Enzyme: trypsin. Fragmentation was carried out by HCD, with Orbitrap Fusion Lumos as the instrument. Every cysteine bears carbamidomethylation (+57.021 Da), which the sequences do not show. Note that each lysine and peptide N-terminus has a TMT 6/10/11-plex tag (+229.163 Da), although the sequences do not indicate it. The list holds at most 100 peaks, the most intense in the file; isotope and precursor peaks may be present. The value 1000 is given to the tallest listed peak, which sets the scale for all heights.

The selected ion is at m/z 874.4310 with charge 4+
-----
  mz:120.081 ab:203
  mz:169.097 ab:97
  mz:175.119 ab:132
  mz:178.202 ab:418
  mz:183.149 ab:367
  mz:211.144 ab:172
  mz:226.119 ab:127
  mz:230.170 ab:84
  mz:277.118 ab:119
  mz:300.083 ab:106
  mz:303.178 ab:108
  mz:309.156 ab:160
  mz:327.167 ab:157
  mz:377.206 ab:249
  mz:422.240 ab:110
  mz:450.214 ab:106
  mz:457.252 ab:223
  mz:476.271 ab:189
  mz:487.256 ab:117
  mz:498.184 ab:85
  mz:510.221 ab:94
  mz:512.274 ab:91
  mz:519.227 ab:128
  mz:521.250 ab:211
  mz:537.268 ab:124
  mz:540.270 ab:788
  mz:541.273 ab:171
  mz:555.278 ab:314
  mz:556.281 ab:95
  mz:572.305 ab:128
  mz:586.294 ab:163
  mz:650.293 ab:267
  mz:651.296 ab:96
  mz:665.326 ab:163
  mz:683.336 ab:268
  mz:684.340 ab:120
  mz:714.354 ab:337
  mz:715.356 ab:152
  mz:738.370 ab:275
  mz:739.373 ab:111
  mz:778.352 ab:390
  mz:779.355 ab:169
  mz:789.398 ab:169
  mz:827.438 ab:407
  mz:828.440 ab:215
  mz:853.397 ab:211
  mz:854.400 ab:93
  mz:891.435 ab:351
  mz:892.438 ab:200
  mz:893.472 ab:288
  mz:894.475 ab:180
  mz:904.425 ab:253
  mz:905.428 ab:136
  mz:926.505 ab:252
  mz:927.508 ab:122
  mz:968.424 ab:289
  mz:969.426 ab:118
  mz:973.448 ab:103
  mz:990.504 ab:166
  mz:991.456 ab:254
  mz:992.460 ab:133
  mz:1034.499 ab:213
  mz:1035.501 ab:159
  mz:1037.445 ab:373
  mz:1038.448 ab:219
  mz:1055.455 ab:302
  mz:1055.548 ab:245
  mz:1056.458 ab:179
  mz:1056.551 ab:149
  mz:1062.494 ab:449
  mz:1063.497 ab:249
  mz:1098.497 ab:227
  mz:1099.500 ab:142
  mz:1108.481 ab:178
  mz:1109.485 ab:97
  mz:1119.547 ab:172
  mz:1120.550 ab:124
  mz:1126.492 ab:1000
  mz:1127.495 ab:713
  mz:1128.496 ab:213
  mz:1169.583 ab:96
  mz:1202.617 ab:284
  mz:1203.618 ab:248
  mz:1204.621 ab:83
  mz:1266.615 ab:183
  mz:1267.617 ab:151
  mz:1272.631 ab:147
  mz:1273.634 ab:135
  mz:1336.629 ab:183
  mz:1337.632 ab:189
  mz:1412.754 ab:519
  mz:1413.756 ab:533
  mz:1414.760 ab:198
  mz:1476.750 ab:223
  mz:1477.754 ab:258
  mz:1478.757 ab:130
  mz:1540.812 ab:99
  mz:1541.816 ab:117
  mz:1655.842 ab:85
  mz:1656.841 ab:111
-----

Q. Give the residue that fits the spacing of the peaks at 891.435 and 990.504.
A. The residue matching the gap of 99.069 is valine (V), residue mass 99.068.

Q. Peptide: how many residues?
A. It contains 29 residues.

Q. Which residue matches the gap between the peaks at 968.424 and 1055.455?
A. The interval measures 87.031 and matches serine (S), residue mass 87.032.

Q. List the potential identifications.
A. M[Oxidation]YPTDDSAPLPAGTLDQPLFEVIQEAM[Oxidation]QR, 99%

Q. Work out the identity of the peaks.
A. 175.119 y1 | 303.178 y2 | 450.214 y3 | 521.250 y4 | 650.293 y5 | 778.352 y6 | 891.435 y7 | 990.504 y8 | 1119.547 y9 | 1266.615 y10 | 1476.750 y12 | 715.356 y26⁴⁺ | 377.206 b1 | 540.270 b2 | 738.370 b4 | 853.397 b5 | 968.424 b6 | 1055.455 b7 | 1126.492 b8 | 1336.629 b10 | 457.252 y4-CH4SO | 586.294 y5-CH4SO | 714.354 y6-CH4SO | 827.438 y7-CH4SO | 926.505 y8-CH4SO | 1055.548 y9-CH4SO | 1202.617 y10-CH4SO | 1412.754 y12-CH4SO | 1540.812 y13-CH4SO | 1655.842 y14-CH4SO | 476.271 b2-CH4SO | 789.398 b5-CH4SO | 904.425 b6-CH4SO | 991.456 b7-CH4SO | 1037.445 b7-H2O | 1062.494 b8-CH4SO | 1108.481 b8-H2O | 1272.631 b10-CH4SO | 512.274 a2 | 1098.497 a8 | 226.119 int. PAG | 327.167 int. PAGT | 487.256 int. PLFE | 555.278 int. PAGTLD | 120.081 imm(F) | 230.170 tag ion | 541.273 b2+i | 556.281 int. PAGTLD+i | 651.296 y5+i | 739.373 b4+i | 779.355 y6+i | 828.440 y7-CH4SO+i | 854.400 b5+i | 892.438 y7+i | 905.428 b6-CH4SO+i | 927.508 y8-CH4SO+i | 969.426 b6+i | 992.460 b7-CH4SO+i | 1038.448 b7-H2O+i | 1056.458 b7+i | 1056.551 y9-CH4SO+i | 1063.497 b8-CH4SO+i | 1099.500 a8+i | 1109.485 b8-H2O+i | 1120.550 y9+i | 1127.495 b8+i | 1128.496 b8+2i | 1203.618 y10-CH4SO+i | 1204.621 y10-CH4SO+2i | 1267.617 y10+i | 1273.634 b10-CH4SO+i | 1337.632 b10+i | 1413.756 y12-CH4SO+i | 1414.760 y12-CH4SO+2i | 1477.754 y12+i | 1478.757 y12+2i | 1541.816 y13-CH4SO+i | 1656.841 y14-CH4SO+i